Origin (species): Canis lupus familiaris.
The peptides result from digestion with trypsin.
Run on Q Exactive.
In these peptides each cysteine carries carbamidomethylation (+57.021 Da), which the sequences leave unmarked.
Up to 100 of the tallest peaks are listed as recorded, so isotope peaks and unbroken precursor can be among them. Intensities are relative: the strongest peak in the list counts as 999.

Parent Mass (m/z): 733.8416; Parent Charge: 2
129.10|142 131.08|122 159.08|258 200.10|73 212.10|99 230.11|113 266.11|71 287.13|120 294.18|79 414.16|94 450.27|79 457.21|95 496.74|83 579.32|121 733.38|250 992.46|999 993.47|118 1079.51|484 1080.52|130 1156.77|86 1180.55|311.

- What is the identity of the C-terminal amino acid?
  Lysine (K).

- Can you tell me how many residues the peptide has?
  The peptide is 14 residues long.

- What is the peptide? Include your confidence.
  SAQTSPNSDEGVFK
Conf.: 99%

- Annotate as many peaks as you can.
  294.18  y2 +FK
450.27  y4 +GV
579.32  y5 +E
992.46  y9
496.74  y9(2+)
1079.51  y10 +S
1180.55  y11 +T
159.08  b2 +SA
287.13  b3 +Q
129.10  y1-H2O
457.21  b5-H2O
131.08  a2
200.10  int AQ
212.10  int PN
230.11  int QT
414.16  int PNSD
993.47  y9 isotope
1080.52  y10 isotope